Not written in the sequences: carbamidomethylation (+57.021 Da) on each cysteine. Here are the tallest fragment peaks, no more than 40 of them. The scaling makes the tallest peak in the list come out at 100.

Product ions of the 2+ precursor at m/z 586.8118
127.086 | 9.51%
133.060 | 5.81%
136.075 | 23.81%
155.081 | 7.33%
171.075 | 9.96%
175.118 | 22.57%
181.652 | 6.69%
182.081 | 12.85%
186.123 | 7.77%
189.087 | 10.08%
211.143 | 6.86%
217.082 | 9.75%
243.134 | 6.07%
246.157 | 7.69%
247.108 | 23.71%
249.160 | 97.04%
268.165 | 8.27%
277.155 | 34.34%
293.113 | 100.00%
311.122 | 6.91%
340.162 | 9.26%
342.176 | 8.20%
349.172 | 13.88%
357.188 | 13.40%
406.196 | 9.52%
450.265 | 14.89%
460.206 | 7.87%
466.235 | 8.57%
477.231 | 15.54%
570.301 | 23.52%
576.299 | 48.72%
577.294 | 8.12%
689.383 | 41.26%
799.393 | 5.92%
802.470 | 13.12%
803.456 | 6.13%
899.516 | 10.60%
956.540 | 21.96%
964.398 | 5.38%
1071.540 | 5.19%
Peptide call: TDGPLIVQSDK
Estimated confidence: very strong, 99%
Also possible: none close
Modifications: none
Formula: C50H85N13O19
Theoretical neutral mass: 1171.6085 Da
Explained intensity: 32%
From protein: DNA 3'-5' helicase XPB (XPB, O53873)
Position in protein: 2-12
Taxon: Mycobacterium tuberculosis
Measured neutral mass: 1171.609 Da
Assigned peaks: 349.172: y(3)+, 477.231: y(4)+, 576.299: y(5)+, 689.383: y(6)+, 802.470: y(7)+, 899.516: y(8)+, 450.265: y(8)++, 956.540: y(9)+, 217.082: b(2)+, 460.206: y(4)-NH3+, 466.235: b(5)-H2O+, 189.087: a(2)+, 268.165: internal GPL

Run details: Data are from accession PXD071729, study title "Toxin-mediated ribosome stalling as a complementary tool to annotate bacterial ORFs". Material from Mycobacterium tuberculosis H37Rv was analysed. The digestion used trypsin. For these measurements the instrument was Orbitrap Eclipse.